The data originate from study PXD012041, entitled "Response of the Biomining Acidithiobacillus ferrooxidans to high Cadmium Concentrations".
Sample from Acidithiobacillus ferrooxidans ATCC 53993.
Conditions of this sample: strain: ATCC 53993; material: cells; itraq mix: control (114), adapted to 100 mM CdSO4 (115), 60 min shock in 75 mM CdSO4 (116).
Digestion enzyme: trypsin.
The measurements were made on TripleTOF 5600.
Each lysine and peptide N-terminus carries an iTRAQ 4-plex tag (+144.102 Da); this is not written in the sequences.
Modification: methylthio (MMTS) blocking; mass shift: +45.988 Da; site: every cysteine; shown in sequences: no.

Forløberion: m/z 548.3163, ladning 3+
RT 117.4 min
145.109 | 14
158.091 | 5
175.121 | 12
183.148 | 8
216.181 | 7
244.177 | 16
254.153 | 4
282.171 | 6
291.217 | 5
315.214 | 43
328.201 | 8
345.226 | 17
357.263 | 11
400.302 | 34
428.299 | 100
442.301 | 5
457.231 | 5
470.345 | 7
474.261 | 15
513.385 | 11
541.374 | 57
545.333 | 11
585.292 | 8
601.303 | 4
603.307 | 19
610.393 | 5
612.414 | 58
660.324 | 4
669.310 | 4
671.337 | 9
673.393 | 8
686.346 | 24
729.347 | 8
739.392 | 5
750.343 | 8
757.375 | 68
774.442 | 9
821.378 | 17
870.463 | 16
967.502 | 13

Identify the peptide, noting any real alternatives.
VALIAPIAM(+15.99)EEGLR
Assignment confidence: very high, 99%
Other candidates: none found

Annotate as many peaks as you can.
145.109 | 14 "whole tag"
158.091 | 5 "y1-NH3"
175.121 | 12 "y1"
183.148 | 8 "unknown"
216.181 | 7 "a1"
244.177 | 16 "b1"
254.153 | 4 "unknown"
282.171 | 6 "unknown"
291.217 | 5 "unknown"
315.214 | 43 "b2"
328.201 | 8 "y3-NH3"
345.226 | 17 "y3"
357.263 | 11 "unknown"
400.302 | 34 "a3"
428.299 | 100 "b3"
442.301 | 5 "unknown"
457.231 | 5 "unknown"
470.345 | 7 "unknown"
474.261 | 15 "y4"
513.385 | 11 "a4"
541.374 | 57 "b4"
545.333 | 11 "unknown"
585.292 | 8 "y5-H2O"
601.303 | 4 "unknown"
603.307 | 19 "y5"
610.393 | 5 "unknown"
612.414 | 58 "b5"
660.324 | 4 "unknown"
669.310 | 4 "unknown"
671.337 | 9 "unknown"
673.393 | 8 "unknown"
686.346 | 24 "y6-CH4SO"
729.347 | 8 "unknown"
739.392 | 5 "unknown"
750.343 | 8 "y6"
757.375 | 68 "unknown"
774.442 | 9 "unknown"
821.378 | 17 "y7"
870.463 | 16 "y8-CH4SO"
967.502 | 13 "unknown"

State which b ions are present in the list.
b1, b2, b3, b4 and b5.